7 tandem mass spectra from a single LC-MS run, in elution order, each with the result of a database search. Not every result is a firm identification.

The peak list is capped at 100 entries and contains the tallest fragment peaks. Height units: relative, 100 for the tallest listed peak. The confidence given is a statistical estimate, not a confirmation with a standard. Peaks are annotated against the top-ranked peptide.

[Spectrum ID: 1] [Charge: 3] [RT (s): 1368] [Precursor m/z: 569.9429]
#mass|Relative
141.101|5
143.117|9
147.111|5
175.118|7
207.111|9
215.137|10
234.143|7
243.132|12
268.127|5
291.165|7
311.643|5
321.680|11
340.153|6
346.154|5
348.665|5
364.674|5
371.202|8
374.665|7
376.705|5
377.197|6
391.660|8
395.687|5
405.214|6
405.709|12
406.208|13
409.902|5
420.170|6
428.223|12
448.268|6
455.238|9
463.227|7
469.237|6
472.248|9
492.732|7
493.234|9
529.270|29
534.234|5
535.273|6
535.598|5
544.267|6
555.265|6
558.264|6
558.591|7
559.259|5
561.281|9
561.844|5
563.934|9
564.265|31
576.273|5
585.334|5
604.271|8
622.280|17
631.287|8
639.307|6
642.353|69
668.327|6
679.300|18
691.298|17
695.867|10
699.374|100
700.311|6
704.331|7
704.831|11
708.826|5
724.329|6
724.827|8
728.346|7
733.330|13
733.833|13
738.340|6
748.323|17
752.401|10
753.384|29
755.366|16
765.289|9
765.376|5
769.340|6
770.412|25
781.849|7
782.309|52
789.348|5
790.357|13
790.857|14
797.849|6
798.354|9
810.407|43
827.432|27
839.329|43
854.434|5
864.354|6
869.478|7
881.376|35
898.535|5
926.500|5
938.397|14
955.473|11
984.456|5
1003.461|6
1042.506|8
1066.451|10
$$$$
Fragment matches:
y6: 699.37
y5: 642.35
b6: 782.31
y7-NH3: 810.41
b7: 881.38
precursor-NH3 3+: 564.27
y4: 529.27
y7: 827.43
b5: 622.28
y13 2+ M+1: 790.86
y13 2+: 790.36
b3: 406.21
y7-NH3 2+: 405.71
y3: 428.22
y5 2+: 321.68
b9: 1066.45
int(LT): 215.14
precursor-H2O 3+: 563.93
b6-NH3: 765.29
y8-NH3 2+: 455.24
b5-H2O: 604.27
b6 2+: 391.66
y2: 234.14
y13-NH3 2+: 781.85
y7-H2O 2+: 405.21
b7-NH3: 864.35
y12-NH3 2+: 700.31
y12 2+: 708.83
b5 2+: 311.64
y8: 926.50
y1: 147.11
Suggested sequence: KYNTDC[+57.0215]VQGLTH[+57.0215]SK (tentative, 50%); else KYNTD[+57.0215]C[+57.0215]VQGLTHSK (speculative, 10%); else another sequence or form (tentative, 40%)

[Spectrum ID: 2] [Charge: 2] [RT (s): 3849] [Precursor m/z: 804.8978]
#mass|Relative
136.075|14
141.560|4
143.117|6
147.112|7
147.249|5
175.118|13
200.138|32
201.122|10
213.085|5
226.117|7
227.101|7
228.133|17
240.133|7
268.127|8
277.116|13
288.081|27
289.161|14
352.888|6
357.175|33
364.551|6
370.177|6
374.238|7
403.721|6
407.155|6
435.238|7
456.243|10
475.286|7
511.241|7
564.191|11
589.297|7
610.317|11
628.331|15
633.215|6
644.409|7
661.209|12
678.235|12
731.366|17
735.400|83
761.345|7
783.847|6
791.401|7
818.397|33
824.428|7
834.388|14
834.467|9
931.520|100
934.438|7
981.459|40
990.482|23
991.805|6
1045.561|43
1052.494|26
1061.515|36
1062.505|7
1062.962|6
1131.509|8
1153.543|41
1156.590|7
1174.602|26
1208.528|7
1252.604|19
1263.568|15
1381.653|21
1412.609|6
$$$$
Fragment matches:
y11: 1153.54
y9: 981.46
y8: 818.40
b3: 357.18
a2: 200.14
y10: 1052.49
y13: 1381.65
y12: 1252.60
b2: 228.13
y7: 731.37
b6: 628.33
immonium Y: 136.08
y1: 175.12
b6-H2O: 610.32
b4: 456.24
Suggested sequence: [+57.0215]-GLEVTAYSPLGSSDR (fair, 70%); else another sequence or form (speculative, 30%)

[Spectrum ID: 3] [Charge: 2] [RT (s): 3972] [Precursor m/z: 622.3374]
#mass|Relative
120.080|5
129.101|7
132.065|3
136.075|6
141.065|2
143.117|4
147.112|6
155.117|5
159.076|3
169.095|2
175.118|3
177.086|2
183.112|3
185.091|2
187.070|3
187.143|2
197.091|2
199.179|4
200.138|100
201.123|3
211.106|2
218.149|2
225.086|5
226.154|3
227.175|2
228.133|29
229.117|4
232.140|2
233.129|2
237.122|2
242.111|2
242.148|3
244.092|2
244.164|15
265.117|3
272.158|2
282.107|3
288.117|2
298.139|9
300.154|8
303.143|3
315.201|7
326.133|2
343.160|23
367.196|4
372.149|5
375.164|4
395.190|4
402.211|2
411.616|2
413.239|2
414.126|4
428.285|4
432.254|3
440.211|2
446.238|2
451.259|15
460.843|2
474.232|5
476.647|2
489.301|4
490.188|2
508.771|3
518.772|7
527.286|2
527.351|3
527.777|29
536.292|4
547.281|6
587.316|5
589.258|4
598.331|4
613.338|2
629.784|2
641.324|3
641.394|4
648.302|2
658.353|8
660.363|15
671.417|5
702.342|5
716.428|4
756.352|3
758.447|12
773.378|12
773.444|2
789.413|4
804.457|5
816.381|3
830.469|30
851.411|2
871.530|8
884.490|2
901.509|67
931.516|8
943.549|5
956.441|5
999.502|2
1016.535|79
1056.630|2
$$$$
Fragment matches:
a2: 200.14
y9: 1016.54
y8: 901.51
b2: 228.13
b3: 343.16
y2: 244.16
y8 2+: 451.26
int(PYNVLA): 658.35
y3: 315.20
y1-H2O: 129.10
immonium Y: 136.08
y1: 147.11
int(PYNV): 474.23
y7: 804.46
int(PYNVL): 587.32
y4: 428.29
int(PYN): 375.16
y6: 641.39
int(LD): 229.12
int(LD-CO): 201.12
b7: 816.38
y5: 527.35
y9 2+: 508.77
y2-H2O: 226.15
int(DPYN): 490.19
y9-NH3: 999.50
y8-NH3: 884.49
b4: 440.21
int(AP): 169.10
Suggested sequence: [+57.0215]-GLDPYNVLAPK (tentative, 55%); else another sequence or form (tentative, 45%)

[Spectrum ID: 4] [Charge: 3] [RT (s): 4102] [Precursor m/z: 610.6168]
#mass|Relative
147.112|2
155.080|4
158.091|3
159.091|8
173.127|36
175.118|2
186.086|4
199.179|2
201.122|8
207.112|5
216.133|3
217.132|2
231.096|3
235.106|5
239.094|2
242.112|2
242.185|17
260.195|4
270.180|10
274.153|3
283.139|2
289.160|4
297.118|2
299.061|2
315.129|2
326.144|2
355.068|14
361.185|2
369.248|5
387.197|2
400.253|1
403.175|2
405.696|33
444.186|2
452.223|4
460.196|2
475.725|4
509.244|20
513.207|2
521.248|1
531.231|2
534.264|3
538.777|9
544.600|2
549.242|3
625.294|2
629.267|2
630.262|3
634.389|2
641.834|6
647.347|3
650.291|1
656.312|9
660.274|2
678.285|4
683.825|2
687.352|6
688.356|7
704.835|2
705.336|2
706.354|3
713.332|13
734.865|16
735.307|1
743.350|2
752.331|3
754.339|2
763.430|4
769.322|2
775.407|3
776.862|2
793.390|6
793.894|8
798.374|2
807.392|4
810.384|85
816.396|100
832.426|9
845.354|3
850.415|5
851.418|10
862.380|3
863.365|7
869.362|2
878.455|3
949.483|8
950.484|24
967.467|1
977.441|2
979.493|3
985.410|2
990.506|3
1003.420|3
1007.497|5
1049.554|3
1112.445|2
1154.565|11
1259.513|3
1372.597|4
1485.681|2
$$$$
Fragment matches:
y8: 810.38
y8 2+: 405.70
y5: 509.24
y7: 713.33
y6: 656.31
immonium W: 159.09
b8: 863.37
b2: 235.11
a2: 207.11
y4: 452.22
b6: 678.29
y3: 289.16
y9-NH3 2+: 475.73
y1-NH3: 158.09
b9-NH3: 1003.42
b8-H2O: 845.35
b5: 549.24
b3-H2O: 403.18
b5-H2O: 531.23
b6-H2O: 660.27
int(WGAE): 444.19
y15 2+: 798.37
int(EGQ): 315.13
b4-H2O: 460.20
y1: 175.12
int(EGQ-H2O): 297.12
b7: 735.31
a6: 650.29
a5: 521.25
y9: 967.47
Suggested sequence: FSWGAEGQR[+0.9840]PGFGYGGR (good, 90%)

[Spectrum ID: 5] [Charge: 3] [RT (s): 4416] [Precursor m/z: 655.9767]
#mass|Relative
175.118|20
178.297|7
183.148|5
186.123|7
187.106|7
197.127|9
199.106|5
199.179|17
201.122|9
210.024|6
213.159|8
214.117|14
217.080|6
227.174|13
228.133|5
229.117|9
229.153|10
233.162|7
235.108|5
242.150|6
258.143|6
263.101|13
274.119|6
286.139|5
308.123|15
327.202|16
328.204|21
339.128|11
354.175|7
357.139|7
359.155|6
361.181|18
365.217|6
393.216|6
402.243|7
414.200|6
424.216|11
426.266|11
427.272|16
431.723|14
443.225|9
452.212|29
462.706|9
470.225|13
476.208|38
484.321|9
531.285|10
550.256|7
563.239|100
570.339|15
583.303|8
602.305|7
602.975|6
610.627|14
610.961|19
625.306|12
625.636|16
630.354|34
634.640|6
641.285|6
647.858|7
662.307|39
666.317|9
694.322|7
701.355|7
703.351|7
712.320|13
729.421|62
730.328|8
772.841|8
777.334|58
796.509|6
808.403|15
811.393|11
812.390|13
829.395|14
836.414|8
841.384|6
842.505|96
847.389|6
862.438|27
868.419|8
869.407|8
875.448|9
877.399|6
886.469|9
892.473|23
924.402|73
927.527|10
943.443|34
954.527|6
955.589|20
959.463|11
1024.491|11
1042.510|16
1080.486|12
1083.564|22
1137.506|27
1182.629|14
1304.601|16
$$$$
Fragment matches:
y5: 563.24
y8: 924.40
y7: 777.33
y6: 662.31
y4: 476.21
b12: 943.44
y11: 1137.51
y1: 175.12
y3: 361.18
b15: 1304.60
b13: 1042.51
b10: 829.40
int(GGV): 214.12
b9-H2O: 712.32
y10: 1080.49
b10-H2O: 811.39
b13-H2O: 1024.49
y8 2+: 462.71
b9: 730.33
b11-H2O: 868.42
b5-H2O: 354.18
y17 2+: 847.39
b8-H2O: 641.29
int(AAV): 242.15
int(DTAA): 359.16
int(AVG): 228.13
Suggested sequence: GTGGVDTAAVGGVFDVSN[+0.9840]ADR (firm, 99%)

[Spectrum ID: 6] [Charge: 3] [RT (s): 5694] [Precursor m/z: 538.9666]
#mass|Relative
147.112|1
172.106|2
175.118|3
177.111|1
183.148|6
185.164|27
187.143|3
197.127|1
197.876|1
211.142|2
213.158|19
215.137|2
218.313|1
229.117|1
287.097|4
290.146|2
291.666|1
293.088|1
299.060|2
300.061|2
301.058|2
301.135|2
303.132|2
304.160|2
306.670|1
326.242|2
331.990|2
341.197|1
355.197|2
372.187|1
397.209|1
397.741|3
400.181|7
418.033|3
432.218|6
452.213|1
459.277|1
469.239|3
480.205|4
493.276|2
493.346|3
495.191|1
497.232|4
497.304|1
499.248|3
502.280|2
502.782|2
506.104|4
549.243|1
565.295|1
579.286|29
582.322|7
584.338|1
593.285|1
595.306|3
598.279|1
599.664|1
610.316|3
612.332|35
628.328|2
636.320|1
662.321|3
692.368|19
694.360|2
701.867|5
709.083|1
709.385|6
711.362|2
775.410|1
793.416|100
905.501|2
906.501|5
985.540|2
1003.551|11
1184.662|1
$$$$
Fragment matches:
y6: 793.42
b6: 612.33
y4: 579.29
a2: 185.16
b2: 213.16
y5: 692.37
y8: 1003.55
int(IN[+0.9840]GN): 400.18
b7: 709.39
int(PI-CO): 183.15
y3: 432.22
y12 2+: 701.87
y7: 906.50
int(N[+0.9840]GN): 287.10
b6-NH3: 595.31
int(IT-CO): 187.14
y1: 175.12
b3: 326.24
b9-H2O: 905.50
y8-H2O 2+: 493.28
y8-H2O: 985.54
y2: 304.16
y8 2+ M+1: 502.78
y8 2+: 502.28
int(PI): 211.14
int(IT): 215.14
y4 2+: 290.15
y11-H2O 2+: 636.32
a6: 584.34
int(IT-H2O): 197.13
y6-H2O: 775.41
int(IN[+0.9840]): 229.12
y6 2+: 397.21
Suggested sequence: LVIN[+0.9840]GNPITIFQER (fair, 70%); else LVINGN[+0.9840]PITIFQER (speculative, 25%)

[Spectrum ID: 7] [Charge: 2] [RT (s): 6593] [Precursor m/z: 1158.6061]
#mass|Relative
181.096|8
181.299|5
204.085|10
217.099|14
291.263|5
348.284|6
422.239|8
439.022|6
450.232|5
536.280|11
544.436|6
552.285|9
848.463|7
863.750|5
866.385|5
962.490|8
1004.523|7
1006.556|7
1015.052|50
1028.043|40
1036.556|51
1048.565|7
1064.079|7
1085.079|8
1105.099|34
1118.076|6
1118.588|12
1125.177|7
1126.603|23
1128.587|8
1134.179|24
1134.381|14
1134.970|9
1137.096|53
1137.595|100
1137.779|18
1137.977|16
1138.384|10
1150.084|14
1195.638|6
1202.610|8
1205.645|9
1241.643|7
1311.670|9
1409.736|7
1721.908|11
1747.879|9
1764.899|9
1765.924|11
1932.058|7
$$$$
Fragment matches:
y20 2+: 1036.56
y20-NH3 2+: 1028.04
precursor-CH4SO 2+: 1126.60
a2: 217.10
precursor-NH3 2+: 1150.08
y5: 536.28
y17: 1764.90
b5: 552.29
y17-NH3: 1747.88
y4: 422.24
y21 2+: 1085.08
b2-CH4SO: 181.10
b9: 1006.56
y14: 1409.74
y11: 1048.57
y9: 848.46
y12: 1195.64
Suggested sequence: M[+15.9949]PPPLPTR[+0.9840]VDFSLAGALNAGFK (speculative, 30%); else another sequence or form (fair, 70%)

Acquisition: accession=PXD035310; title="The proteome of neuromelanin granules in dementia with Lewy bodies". The sample derives from Homo sapiens. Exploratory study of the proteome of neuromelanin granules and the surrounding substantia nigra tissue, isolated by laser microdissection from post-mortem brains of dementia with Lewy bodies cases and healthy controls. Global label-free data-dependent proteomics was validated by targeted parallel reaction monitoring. For digestion, trypsin was used. Instrument: Orbitrap Fusion Lumos; fragmentation: HCD.